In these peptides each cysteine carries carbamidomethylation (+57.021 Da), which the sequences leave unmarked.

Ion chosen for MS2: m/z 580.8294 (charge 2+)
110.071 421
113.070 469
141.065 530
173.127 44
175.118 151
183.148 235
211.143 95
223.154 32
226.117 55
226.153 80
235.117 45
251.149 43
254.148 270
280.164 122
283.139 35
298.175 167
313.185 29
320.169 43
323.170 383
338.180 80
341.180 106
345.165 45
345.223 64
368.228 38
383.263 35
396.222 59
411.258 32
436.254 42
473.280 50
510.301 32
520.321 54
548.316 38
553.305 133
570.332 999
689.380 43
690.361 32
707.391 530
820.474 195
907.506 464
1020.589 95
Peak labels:
  175.118 y(1) +R
  345.223 y(3) +GI
  473.280 y(4) +Q
  570.332 y(5) +P
  707.391 y(6) +H
  820.474 y(7) +I
  907.506 y(8) +S
  1020.589 y(9) +L
  141.065 b(1) +[Carbamyl]-P
  254.148 b(2) +L
  341.180 b(3) +S
  553.305 y(5)-17
  690.361 y(6)-17
  323.170 b(3)-18
  436.254 b(4)-18
  113.070 a(1)
  226.153 a(2)
  313.185 a(3)
  223.154 internal IH-28
  226.117 internal PQ
  235.117 internal HP
  251.149 internal IH
  283.139 internal PQG
  320.169 internal SIH-18
  338.180 internal SIH
  396.222 internal PQGI
  110.071 immonium H
Assignment: [Carbamyl]-PLSIHPQGIR
Certainty: confident
Modifications: carbamylation on the N-terminus; Calculated monoisotopic mass: 1159.6462 Da; Precursor mass error: -1.7 ppm; Intensity explained: 85%; From protein: Coagulation factor V (F5, P12259); Protein positions: 109-118; Residues the ladder does not order: G8-I9

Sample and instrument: This one is from Homo sapiens. Sample details: clinical group: histologically normal; time: adult; material: platelets; extract: basic reversed-phase peptide fractionation; method: basic reversed-phase fractionation, LTQ Orbitrap Velos; fraction: 22. The peptides result from digestion with trypsin. The fragmentation method was HCD.